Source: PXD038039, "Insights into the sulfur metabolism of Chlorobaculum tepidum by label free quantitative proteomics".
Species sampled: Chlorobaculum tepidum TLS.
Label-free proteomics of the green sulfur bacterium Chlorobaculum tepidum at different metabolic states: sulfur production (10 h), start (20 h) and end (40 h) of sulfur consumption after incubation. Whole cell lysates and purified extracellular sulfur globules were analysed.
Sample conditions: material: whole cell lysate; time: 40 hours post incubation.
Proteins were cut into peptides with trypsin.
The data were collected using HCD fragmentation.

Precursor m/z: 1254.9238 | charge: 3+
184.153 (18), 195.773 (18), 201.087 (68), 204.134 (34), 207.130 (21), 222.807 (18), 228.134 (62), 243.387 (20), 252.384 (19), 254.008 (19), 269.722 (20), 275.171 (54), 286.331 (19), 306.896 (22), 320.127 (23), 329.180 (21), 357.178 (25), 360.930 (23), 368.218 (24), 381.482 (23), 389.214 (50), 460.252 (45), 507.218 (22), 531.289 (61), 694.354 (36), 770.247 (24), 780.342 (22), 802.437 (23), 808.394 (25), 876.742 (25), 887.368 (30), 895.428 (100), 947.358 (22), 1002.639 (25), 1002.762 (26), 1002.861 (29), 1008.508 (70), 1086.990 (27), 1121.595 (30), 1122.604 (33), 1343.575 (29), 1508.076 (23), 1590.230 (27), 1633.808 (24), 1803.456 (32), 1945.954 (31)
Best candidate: GVAELDFGPFDDAHIDLFGDAYEFLISNYAANAGK (fairly confident)
Mass error: -0.8 ppm | Matched intensity: 49% | Cleavages seen: 12 of 34 | Source protein: site-specific DNA-methyltransferase (adenine-specific) (hsdM-2, Q8KBA8) | Position in protein: 158-192 | Species: Chlorobaculum tepidum | Precursor neutral mass: 3761.750 Da
Marked peaks:
  201.087 internal AE
  204.134 y2
  228.134 b3
  275.171 y3
  329.180 a4
  357.178 b4
  389.214 y4
  460.252 y5
  531.289 y6
  694.354 y7
  808.394 y8
  895.428 y9
  1008.508 y10
  1121.595 y11
  1122.604 y11 iso1